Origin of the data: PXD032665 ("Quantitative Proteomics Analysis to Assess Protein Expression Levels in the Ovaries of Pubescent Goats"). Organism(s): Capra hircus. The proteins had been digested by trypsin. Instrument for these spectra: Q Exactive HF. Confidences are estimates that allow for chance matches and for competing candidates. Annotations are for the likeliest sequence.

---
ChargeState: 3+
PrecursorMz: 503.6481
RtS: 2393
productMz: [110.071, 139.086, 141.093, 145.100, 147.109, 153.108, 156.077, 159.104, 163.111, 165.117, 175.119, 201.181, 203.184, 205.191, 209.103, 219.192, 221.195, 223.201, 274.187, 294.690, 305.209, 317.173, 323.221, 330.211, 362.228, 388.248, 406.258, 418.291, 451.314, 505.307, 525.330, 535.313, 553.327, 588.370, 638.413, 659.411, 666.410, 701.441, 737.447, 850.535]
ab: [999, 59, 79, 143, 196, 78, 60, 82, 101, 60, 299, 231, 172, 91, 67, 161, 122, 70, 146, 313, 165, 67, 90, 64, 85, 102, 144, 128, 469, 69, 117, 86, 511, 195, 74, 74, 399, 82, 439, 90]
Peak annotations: 110.071 [immonium H], 209.103 [internal AH], 294.690 [y2^2], 305.209 [whole tag], 330.211 [y3^2], 406.258 [b1], 451.314 [y1], 525.330 [a2], 535.313 [b2-18], 553.327 [b2], 588.370 [y2], 638.413 [a3], 659.411 [y3], 666.410 [b3], 737.447 [b4], 850.535 [b5]
ID: (itraq8)-TFLALAHK(itraq8) - 0.99
Modifications: an iTRAQ 8-plex tag on the N-terminus and an iTRAQ 8-plex tag on K8; Chemical formula: C57[13C]14H117N17[15N]2O16; Theoretical neutral mass: 1507.9336 Da; Precursor mass error: -7.4 ppm; Share of listed intensity explained: 60%; From protein: Ubiquinone biosynthesis O-methyltransferase, mitochondrial (COQ3, A0A452E780); Location: 118-125; Taxon: Capra hircus